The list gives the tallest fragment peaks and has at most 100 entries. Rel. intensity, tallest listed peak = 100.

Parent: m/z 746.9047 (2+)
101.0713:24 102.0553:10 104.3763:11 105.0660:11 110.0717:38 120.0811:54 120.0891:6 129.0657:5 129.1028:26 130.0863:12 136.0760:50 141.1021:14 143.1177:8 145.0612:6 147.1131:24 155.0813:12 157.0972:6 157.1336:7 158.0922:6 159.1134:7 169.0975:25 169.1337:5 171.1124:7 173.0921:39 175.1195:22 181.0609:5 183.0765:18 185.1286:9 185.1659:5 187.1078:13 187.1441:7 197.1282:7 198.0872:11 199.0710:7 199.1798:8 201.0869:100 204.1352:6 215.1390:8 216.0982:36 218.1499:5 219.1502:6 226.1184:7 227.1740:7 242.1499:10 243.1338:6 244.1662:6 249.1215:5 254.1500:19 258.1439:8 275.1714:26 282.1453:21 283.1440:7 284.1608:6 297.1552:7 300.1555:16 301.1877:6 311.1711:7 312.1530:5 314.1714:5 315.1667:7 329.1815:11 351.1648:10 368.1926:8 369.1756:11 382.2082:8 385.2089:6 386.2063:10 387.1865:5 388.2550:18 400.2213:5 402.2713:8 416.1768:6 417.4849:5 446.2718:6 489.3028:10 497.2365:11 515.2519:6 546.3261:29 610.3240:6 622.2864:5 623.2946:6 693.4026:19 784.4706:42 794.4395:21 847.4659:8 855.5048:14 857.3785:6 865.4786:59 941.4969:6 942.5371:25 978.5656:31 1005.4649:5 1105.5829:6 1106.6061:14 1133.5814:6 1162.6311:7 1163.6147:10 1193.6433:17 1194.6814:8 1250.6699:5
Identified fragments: 101.0713 [imm Q] | 102.0553 [a1] | 120.0811 [imm F] | 129.1028 [y1-H2O] | 130.0863 [y1-NH3] | 143.1177 [int(AV-CO)] | 147.1131 [y1] | 157.1336 [int(IA-CO)] | 159.1134 [int(VS-CO)] | 169.0975 [int(VS-H2O)] | 171.1124 [int(AV)] | 173.0921 [a2] | 183.0765 [b2-H2O] | 185.1286 [int(IA)] | 187.1078 [int(VS)] | 187.1441 [int(TL-CO)] | 197.1282 [int(TL-H2O)] | 198.0872 [int(SQ-H2O)] | 201.0869 [b2] | 215.1390 [int(TL)] | 216.0982 [int(SQ)] | 218.1499 [y2] | 249.1215 [int(TF)] | 258.1439 [y3-NH3] | 275.1714 [y3] | 282.1453 [b3-H2O] | 297.1552 [int(VSQ-H2O)] | 300.1555 [b3] | 315.1667 [int(VSQ)] | 369.1756 [b4-H2O] | 387.1865 [b4] | 388.2550 [y4] | 400.2213 [int(SQIA)] | 489.3028 [y5] | 497.2365 [b5-H2O] | 515.2519 [b5] | 546.3261 [y6] | 610.3240 [b6-H2O] | 794.4395 [y8] | 847.4659 [y9-H2O] | 865.4786 [y9] | 978.5656 [y10] | 1193.6433 [y12]
Likeliest peptide: EAVSQIATFGTLGAK
Conf.: very high, 99%
Elemental formula: C66H109N17O22
Bond coverage: 12 of 14
Source protein: DNA polymerase III subunit alpha (L490_3254, A0ABR4RHB4)
Order not fixed by the main ion series: E1-A2, T8-F9
Likely also present: AGLSGYSAPAGLSALR, charge 2, m/z 745.90; its peaks: 129.0657 [b2] | 175.1195 [y1] | 242.1499 [b3] | 329.1815 [b4] | 386.2063 [b5] | 446.2718 [y4] | 784.4706 [y8] | 855.5048 [y9] | 942.5371 [y10]

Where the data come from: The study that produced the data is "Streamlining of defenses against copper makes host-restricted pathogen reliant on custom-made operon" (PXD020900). The sample was sourced from Bordetella bronchiseptica. Sample details: material: cells; medium: Stainer-Scholte medium. The digestion used trypsin. Data were collected on Q Exactive.